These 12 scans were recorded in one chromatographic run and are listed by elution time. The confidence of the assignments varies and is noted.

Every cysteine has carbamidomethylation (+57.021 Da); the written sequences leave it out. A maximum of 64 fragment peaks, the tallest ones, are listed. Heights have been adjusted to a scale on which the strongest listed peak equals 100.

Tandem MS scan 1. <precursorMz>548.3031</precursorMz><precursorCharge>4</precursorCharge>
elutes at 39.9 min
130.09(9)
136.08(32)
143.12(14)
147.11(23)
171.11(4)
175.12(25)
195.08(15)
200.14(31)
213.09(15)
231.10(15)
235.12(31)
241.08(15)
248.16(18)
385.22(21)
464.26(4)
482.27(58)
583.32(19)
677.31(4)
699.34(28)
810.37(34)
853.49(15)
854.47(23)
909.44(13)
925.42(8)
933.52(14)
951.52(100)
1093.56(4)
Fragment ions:
y1 +K 147.11
y2 +T 248.16
y3 +H 385.22
y4 +P 482.27
y1-NH3 130.09
y4-H2O 464.26
b7-H2O 810.37
b8-H2O 909.44
b10-H2O 1093.56
Best candidate: DEIERGQVIAKPGSINPHTK isolated at M+1, tentative

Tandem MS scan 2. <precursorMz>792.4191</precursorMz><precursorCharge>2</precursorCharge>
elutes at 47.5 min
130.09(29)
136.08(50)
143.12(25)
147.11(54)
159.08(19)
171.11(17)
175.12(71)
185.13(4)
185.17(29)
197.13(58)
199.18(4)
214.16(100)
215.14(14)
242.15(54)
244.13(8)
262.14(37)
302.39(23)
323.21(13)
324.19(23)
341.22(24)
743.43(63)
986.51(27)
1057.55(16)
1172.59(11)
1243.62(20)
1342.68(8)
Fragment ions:
y1 +K 147.11
y2 +N(+0.98) 262.14
y7 743.43
y10 +GGE 986.51
y11 +A 1057.55
y12 +N(+0.98) 1172.59
y13 +A 1243.62
y14 +V 1342.68
b2 +QI 242.15
b3 +V 341.22
y1-NH3 130.09
y2-H2O 244.13
b3-H2O 323.21
b3-NH3 324.19
a2 214.16
int(VA-CO) 143.12
int(VA) 171.11
Best candidate: QIVAN(+0.98)AGGEPSVVVN(+0.98)K, firm
Mods: deamidation on N5 and deamidation on N15 | Bond coverage: 8 of 15

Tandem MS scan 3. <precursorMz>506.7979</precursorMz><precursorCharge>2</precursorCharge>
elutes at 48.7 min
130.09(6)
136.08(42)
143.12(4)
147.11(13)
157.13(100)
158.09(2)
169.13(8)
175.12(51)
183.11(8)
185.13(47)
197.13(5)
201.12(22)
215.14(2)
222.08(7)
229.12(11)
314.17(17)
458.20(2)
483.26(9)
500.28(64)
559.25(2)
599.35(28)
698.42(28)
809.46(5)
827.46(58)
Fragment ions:
y1 +R 175.12
y4 +PVE 500.28
y5 +V 599.35
y6 +V 698.42
y7 +E 827.46
b2 +AI 185.13
b3 +E 314.17
y1-NH3 158.09
y4-NH3 483.26
y7-H2O 809.46
a2 157.13
int(VP-CO) 169.13
int(VP) 197.13
int(EV-CO) 201.12
int(EV) 229.12
Best candidate: AIEVVPVER isolated at M+1, firm
Mods: none | Bond coverage: 5 of 8

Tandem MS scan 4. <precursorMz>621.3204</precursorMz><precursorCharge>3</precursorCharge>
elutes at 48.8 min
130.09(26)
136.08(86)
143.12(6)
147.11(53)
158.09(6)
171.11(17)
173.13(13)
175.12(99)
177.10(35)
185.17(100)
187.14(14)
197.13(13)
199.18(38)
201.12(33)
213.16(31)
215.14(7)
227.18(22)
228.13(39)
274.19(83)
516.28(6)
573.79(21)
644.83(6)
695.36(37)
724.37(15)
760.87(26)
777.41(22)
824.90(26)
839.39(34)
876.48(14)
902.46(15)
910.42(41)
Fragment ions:
y1 +R 175.12
y2 +V 274.19
y8 2+ 516.28
y9 2+ +D 573.79
y11 2+ +AA 644.83
y12 2+ +T 695.36
y13 2+ +M 760.87
y14 2+ +Q 824.90
b2 +LV 213.16
y1-NH3 158.09
a2 185.17
int(VQ) 228.13
Best candidate: LVQMTAADRTEIEEVR isolated at M+1, firm
Mods: none | Bond coverage: 8 of 15

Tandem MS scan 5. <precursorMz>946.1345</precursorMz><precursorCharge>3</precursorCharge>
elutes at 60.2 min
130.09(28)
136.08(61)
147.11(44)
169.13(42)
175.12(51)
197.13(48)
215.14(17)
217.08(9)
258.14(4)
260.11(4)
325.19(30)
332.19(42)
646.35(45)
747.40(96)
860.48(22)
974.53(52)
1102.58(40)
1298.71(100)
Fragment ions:
y1 +K 147.11
y3 +GQ 332.19
y7 646.35
y8 +T 747.40
y9 +L 860.48
y10 +N 974.53
y11 +Q 1102.58
y13 +PV 1298.71
b2 +VC 260.11
y1-NH3 130.09
y2-NH3 258.14
int(PV-CO) 169.13
int(PV) 197.13
int(LT) 215.14
int(PVQ) 325.19
Best candidate: VCKDVTVEGSN(+0.98)EFAPVQNLTGSAVGQK isolated at M+1, fair / VCKDVTVEGSNEFAPVQNLTGSAVGQK isolated at M+2, speculative

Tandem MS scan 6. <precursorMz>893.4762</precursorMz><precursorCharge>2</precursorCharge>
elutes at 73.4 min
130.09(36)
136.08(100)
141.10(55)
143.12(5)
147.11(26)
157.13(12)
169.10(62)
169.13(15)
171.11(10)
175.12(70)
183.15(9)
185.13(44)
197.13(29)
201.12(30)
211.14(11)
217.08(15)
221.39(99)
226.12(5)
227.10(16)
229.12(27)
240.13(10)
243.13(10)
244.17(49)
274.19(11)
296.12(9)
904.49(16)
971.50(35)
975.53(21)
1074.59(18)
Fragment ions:
y1 +R 175.12
y2 +V 274.19
y8 904.49
y9 +A 975.53
y10 +V 1074.59
b2 +DT 217.08
Y immonium 136.08
Best candidate: DTLPN(+0.98)GIVAGYPVVDVR, fair

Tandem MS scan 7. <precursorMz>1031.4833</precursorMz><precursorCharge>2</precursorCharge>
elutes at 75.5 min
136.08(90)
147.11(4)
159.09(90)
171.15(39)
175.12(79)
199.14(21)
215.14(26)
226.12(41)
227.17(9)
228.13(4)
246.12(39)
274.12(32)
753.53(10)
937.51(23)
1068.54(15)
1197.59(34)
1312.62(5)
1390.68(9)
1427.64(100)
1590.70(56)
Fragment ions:
y1 +R 175.12
y8 937.51
y9 +M 1068.54
y10 +E 1197.59
y11 +N(+0.98) 1312.62
y12 +D 1427.64
y13 +Y 1590.70
b2 +VV 199.14
a2 171.15
int(SW-CO) 246.12
int(SW) 274.12
Y immonium 136.08
W immonium 159.09
Best candidate: VVSWYDN(+0.98)EMSYTAQLVR, firm
Mods: deamidation on N7 | Bond coverage: 8 of 16

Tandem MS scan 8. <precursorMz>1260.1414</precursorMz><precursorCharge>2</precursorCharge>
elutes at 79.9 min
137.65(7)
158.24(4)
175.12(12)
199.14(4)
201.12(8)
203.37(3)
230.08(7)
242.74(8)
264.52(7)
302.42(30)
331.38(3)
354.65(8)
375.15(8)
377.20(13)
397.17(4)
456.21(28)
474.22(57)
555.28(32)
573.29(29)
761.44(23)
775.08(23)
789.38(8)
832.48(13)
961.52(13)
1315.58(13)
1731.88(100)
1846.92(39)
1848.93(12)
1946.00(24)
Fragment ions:
y3 +TEK 377.20
y7 761.44
y8 +A 832.48
y9 +E 961.52
y17 1731.88
y18 +D 1846.92
y19 +V 1946.00
b2 +VT 201.12
b5 +ASD 474.22
b6 +V 573.29
b5-H2O 456.21
b6-H2O 555.28
int(VV) 199.14
int(TASD) 375.15
Best candidate: VTASDVVDPSSGETLVEAGTLLTEK isolated at M+1, good
Mods: none | Bond coverage: 9 of 24

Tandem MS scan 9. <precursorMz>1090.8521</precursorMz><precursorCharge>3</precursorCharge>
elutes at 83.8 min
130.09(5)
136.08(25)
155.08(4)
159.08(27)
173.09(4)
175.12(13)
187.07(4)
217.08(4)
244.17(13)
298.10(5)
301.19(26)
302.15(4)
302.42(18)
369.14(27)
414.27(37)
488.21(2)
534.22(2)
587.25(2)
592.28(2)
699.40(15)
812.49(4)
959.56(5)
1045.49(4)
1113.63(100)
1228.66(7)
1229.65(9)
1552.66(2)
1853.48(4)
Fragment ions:
y2 +PK 244.17
y3 +G 301.19
y4 +I 414.27
y7 +GLD 699.40
y8 +L 812.49
y9 +F 959.56
y11 +PG 1113.63
y12 +D 1228.66
b5 534.22
y1-NH3 130.09
b3-H2O 298.10
b4-H2O 369.14
a2 173.09
int(PG) 155.08
int(AN(+0.98)-CO) 159.08
int(AN(+0.98)) 187.07
int(DT) 217.08
int(PGF) 302.15
Y immonium 136.08
y12 M+1 1229.65
Best candidate: EAN(+0.98)AFADYTEVKDTEGEAVDPGFLGLDIGPK isolated at M+1, good
Mods: deamidation on N3 | Bond coverage: 9 of 30

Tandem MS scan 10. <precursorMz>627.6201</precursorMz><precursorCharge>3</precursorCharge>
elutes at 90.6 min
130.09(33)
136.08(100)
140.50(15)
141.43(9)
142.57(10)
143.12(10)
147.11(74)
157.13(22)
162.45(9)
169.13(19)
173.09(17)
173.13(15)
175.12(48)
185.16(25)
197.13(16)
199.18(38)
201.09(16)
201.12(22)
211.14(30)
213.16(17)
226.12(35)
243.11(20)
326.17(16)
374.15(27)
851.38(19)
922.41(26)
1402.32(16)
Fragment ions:
y1 +K 147.11
y7 851.38
y8 +A 922.41
b2 +QN 243.11
b3 +M 374.15
y1-NH3 130.09
Best candidate: QNMIEAAAEASEELMDK isolated at M+1, good
Mods: none | Bond coverage: 5 of 16

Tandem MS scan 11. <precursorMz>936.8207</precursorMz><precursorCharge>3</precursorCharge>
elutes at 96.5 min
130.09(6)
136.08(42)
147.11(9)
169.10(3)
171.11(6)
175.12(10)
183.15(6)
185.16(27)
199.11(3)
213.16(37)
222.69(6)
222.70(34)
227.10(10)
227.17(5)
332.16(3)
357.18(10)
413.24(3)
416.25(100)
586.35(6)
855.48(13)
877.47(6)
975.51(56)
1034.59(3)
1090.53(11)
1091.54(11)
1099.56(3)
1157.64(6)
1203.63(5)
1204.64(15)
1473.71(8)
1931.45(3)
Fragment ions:
y1 +K 147.11
y4 +PAT 416.25
y6 +GL 586.35
y9 +PEY 975.51
y10 +D 1090.53
y11 +L 1203.63
b2 +VL 213.16
b8 855.48
y1-NH3 130.09
b14-H2O 1473.71
a2 185.16
int(PA) 169.10
int(VA) 171.11
int(TP) 199.11
int(PE) 227.10
int(LL) 227.17
int(PYA) 332.16
int(LVAE) 413.24
Y immonium 136.08
y10 M+1 1091.54
y11 M+1 1204.64
Best candidate: VLVAEELTPYASSMLLDPEYGLPATK isolated at M+1, good
Mods: none | Bond coverage: 8 of 25

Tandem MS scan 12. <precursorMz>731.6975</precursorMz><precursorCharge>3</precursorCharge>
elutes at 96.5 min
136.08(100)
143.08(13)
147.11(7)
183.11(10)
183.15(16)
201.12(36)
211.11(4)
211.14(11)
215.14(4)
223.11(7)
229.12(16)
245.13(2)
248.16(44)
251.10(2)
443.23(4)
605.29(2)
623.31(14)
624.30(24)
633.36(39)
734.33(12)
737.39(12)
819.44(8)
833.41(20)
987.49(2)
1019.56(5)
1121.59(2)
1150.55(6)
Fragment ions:
y1 +K 147.11
y2 +T 248.16
y6 624.30
y7 +L 737.39
y9 +SY 987.49
y10 +Y 1150.55
b2 +AA 143.08
b6 605.29
b7 +E 734.33
b8 +V 833.41
y11-H2O 2+ 623.31
int(PL-CO) 183.15
int(EV-CO) 201.12
int(EV-H2O) 211.11
int(PL) 211.14
int(YS-CO) 223.11
int(EV) 229.12
int(YS) 251.10
Y immonium 136.08
Best candidate: AAADYLEVPLYSYLGGFN(+0.98)TK, firm
Mods: deamidation on N18 | Bond coverage: 10 of 19

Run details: Digest: trypsin. Instrument = Q Exactive.